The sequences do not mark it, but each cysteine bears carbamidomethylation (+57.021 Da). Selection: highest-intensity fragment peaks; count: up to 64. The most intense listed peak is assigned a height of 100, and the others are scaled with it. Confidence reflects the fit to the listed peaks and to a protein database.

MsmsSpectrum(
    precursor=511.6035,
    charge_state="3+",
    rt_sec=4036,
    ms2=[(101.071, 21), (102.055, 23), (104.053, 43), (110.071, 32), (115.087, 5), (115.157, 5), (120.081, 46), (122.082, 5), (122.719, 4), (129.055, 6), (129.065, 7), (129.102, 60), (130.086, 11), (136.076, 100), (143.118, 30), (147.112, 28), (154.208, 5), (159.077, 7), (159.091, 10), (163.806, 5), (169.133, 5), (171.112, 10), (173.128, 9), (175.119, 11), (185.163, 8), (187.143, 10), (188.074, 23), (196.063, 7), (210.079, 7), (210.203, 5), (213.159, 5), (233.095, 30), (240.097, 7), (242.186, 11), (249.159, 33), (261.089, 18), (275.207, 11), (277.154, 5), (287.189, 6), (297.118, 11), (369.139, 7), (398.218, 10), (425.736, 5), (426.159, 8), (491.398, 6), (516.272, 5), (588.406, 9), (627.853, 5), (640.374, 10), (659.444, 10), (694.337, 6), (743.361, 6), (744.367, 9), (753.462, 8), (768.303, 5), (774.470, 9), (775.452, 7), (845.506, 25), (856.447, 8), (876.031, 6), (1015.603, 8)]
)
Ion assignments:
- y1-18, 129.102
- M immonium, 104.053
- a2, 233.095
- y1, 147.112
- y8, 845.506
- E immonium, 102.055
- Q immonium, 101.071
- b2, 261.089
- y2, 275.207
- y1-17, 130.086
- y6, 659.444
- y7, 774.470
- y5, 588.406
- y10, 1015.603
- y12-18^2, 627.853
Proposed peptide: MEEQGLADASLLKK (prob. 99%)
Modified residues: none | Error: -1.9 ppm | Backbone bonds with an ion: 8 of 13 | Protein match: Ataxin-10 (Atxn10, P28658) | Taxon: Mus musculus | Neutral mass: 1531.789 Da

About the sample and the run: The analysed material came from Mus musculus. Sample conditions: strain: E14 embryonic stem cells; material: nuclear extract; genotype: endogenous N-terminal FLAG-HA-tagged Kat6b; treatment: FLAG affinity purification, bait KAT6B; extract: anti-FLAG pull-down eluate, in-gel trypsin digest. Digestion of the proteins employed trypsin. Precursors were fragmented using HCD; instrument: Orbitrap Fusion Lumos.